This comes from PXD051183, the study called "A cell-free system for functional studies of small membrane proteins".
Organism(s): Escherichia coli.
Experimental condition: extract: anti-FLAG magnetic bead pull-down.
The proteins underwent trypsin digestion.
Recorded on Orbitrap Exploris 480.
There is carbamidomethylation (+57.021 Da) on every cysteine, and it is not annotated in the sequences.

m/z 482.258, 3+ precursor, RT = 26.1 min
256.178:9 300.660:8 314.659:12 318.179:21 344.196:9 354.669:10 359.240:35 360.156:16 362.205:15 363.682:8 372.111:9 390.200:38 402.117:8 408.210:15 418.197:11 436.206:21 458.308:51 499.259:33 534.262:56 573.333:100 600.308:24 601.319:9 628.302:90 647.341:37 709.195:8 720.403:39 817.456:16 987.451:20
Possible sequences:
  VRENEPFDVALR - 0.99
Mods: none | Molecular formula: C63H101N19O20 | Calculated mass: 1443.7470 Da | Bond coverage: 7 of 11 | Order taken from the database: V1-R2, E3-N4, A10-R12
Labelled peaks: 359.240 = y3, 458.308 = y4, 573.333 = y5, 720.403 = y6, 817.456 = y7, 256.178 = b2, 499.259 = b4, 628.302 = b5, 314.659 = b5++, 987.451 = b8, 354.669 = b6-NH3++, 600.308 = a5, 360.156 = int(PFD)